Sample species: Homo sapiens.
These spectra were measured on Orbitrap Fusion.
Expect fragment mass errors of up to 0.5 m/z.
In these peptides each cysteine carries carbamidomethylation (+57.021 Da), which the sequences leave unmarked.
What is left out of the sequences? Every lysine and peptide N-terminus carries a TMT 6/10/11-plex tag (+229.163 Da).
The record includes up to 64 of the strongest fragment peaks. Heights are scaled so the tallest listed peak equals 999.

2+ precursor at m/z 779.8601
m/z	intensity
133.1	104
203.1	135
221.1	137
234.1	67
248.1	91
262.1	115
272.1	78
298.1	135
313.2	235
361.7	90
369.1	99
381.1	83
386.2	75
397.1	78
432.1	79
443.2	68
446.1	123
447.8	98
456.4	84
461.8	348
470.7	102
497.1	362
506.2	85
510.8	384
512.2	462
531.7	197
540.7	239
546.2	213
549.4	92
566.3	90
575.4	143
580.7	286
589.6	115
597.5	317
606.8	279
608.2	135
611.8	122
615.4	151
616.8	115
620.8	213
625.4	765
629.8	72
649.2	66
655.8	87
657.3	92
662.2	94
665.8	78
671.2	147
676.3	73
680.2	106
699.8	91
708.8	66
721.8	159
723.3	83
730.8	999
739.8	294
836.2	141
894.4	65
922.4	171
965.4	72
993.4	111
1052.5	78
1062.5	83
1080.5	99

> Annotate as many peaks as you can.
203.1 y2-H2O, 221.1 y2, 381.1 y3, 386.2 b1, 397.1 b6-H3PO4(2+), 443.2 b2, 461.8 b7-H3PO4(2+), 497.1 b8-H3PO4(2+), 510.8 b7(2+), 512.2 b3-H3PO4, 620.8 b10-H3PO4(2+), 625.4 b4-H3PO4, 723.3 b4, 730.8 p-H3PO4(2+), 836.2 y8, 922.4 b7-H3PO4, 993.4 b8-H3PO4, 1080.5 b9-H3PO4

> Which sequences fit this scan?
- RGS[Phospho]LPAEASCTT (very strong)

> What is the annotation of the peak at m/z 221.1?
m/z 221.1 is assigned as y2, that is, the last 2 residues (TT), charge 1+.

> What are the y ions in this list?
y2, y3 and y8.